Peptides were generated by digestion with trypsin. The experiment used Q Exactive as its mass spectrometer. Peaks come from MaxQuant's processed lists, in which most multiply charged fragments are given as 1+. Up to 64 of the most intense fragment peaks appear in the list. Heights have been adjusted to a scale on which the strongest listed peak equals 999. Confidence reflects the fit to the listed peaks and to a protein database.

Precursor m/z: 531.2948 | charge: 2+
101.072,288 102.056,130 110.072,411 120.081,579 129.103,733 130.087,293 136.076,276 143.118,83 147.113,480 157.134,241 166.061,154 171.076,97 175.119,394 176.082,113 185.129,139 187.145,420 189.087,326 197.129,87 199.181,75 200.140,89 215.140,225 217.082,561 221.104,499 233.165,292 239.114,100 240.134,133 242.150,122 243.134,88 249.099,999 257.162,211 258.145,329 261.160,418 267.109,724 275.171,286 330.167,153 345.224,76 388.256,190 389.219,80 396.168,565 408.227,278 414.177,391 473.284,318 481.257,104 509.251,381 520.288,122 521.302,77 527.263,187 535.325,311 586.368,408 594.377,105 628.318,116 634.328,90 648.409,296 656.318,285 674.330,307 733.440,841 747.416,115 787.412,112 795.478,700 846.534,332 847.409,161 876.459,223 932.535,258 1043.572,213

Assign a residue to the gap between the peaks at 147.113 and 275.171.
The spacing comes out at 128.058. That corresponds to glutamine (Q), residue mass 128.059.

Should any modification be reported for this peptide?
None to report.

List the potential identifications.
EHFLFLQK
Confidence in the match: 99%
Other contenders: -

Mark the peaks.
101.072 -> imm. Q, 102.056 -> a1, 110.072 -> imm. H, 120.081 -> imm. F, 129.103 -> y1-H2O, 130.087 -> y1-NH3, 147.113 -> y1, 233.165 -> internal FL-CO, 239.114 -> a2, 242.150 -> internal LQ, 249.099 -> b2-H2O, 257.162 -> y2-H2O, 258.145 -> y2-NH3, 261.160 -> internal FL, 267.109 -> b2, 275.171 -> y2, 388.256 -> y3, 389.219 -> internal FLQ, 396.168 -> b3-H2O, 408.227 -> internal FLF, 414.177 -> b3, 509.251 -> b4-H2O, 527.263 -> b4, 535.325 -> y4, 648.409 -> y5, 656.318 -> b5-H2O, 674.330 -> b5, 787.412 -> b6, 795.478 -> y6, 932.535 -> y7